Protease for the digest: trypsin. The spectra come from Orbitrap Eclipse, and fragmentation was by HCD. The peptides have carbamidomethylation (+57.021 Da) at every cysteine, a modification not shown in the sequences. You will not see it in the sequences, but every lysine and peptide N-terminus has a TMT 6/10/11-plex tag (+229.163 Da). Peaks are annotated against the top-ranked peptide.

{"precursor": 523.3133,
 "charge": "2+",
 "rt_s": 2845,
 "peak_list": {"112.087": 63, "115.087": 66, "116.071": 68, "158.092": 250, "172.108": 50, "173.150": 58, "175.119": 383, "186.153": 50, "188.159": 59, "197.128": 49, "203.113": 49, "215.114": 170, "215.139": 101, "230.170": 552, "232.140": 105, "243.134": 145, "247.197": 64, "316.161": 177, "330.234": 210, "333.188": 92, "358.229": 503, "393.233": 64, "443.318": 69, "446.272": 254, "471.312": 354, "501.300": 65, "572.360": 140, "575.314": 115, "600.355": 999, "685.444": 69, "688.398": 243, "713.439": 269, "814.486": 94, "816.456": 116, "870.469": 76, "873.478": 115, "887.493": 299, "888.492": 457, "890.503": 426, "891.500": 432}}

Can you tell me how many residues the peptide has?
Peptide length = 7 residues.

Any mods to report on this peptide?
No modifications to list.

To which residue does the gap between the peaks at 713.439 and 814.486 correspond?
Observed 101.047, residue mass 101.048, matched to threonine (T).

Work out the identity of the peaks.
175.119 → y1 +R
232.140 → y2 +G
333.188 → y3 +T
446.272 → y4 +I
575.314 → y5 +E
688.398 → y6 +L
358.229 → b1 +Q
471.312 → b2 +L
600.355 → b3 +E
713.439 → b4 +I
814.486 → b5 +T
158.092 → y1-NH3
215.114 → y2-NH3
316.161 → y3-NH3
330.234 → a1
443.318 → a2
572.360 → a3
685.444 → a4
197.128 → internal IT-H2O
215.139 → internal IT
243.134 → internal LE
112.087 → immonium R-NH3
230.170 → tag ion

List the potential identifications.
QLEITGR
Conf.: confident
Other candidates: none close

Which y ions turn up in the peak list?
y1, y2, y3, y4, y5 and y6.

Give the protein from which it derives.
Syntaxin-1A (Stx1a, O35526), residues 152 to 158 (not unique: other genes encoding it, 2).

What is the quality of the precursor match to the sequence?
Calculated m/z: 523.3138; error: -1.0 ppm.

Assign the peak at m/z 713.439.
That's b4 at m/z 713.439, in other words the first 4 residues (QLEI), charge 1+.